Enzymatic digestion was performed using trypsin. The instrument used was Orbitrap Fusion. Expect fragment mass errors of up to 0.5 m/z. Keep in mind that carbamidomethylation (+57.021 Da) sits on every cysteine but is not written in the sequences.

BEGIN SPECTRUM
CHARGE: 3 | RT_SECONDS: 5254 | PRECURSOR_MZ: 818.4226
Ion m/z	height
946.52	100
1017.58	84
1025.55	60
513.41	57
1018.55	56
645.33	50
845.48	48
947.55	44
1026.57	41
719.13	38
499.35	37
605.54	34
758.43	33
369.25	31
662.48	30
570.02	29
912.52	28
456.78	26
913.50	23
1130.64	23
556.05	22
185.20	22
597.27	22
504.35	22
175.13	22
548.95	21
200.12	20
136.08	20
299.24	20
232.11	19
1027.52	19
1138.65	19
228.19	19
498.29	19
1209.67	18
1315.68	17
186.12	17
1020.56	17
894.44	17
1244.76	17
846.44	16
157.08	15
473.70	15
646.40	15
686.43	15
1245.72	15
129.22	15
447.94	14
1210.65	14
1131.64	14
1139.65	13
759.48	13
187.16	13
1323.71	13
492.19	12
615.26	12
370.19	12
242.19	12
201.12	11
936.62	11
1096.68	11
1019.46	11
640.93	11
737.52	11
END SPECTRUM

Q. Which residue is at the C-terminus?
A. Arginine, R.

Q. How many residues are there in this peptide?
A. 24 residues in total.

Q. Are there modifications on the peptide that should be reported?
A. The answer is no.

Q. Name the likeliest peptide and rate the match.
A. LGGSSSHQSALLANLATSLFEHGR [confident, 99%]

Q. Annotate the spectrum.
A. {"157.08": "y1-H2O", "175.13": "y1", "185.20": "y3(2+)", "200.12": "a3", "228.19": "b3", "232.11": "y2", "369.25": "y3", "456.78": "b10(2+)", "498.29": "y4", "513.41": "b11(2+)", "570.02": "b12(2+)", "605.54": "b13(2+)", "645.33": "y5", "646.40": "y5 M+1", "662.48": "b14(2+)", "719.13": "b15(2+)", "758.43": "y6", "759.48": "y6 M+1", "845.48": "y7", "846.44": "y7 M+1", "894.44": "b10-H2O", "912.52": "b10", "946.52": "y8", "947.55": "y8 M+1", "1017.58": "y9", "1018.55": "y9 M+1", "1025.55": "b11", "1130.64": "y10", "1131.64": "y10 M+1", "1138.65": "b12", "1139.65": "b12 M+1", "1209.67": "b13", "1210.65": "b13 M+1", "1244.76": "y11", "1245.72": "y11 M+1", "1315.68": "y12", "1323.71": "b14"}

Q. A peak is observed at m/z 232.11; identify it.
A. The ion y2 accounts for m/z 232.11: the last 2 residues (GR), charge 1+.

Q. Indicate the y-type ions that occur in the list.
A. y1, y2, y3, y4, y5, y6, y7, y8, y9, y10, y11 and y12.

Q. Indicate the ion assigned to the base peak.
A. m/z 946.52 is y8: the last 8 residues (TSLFEHGR), charge 1+.

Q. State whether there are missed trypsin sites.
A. It has none.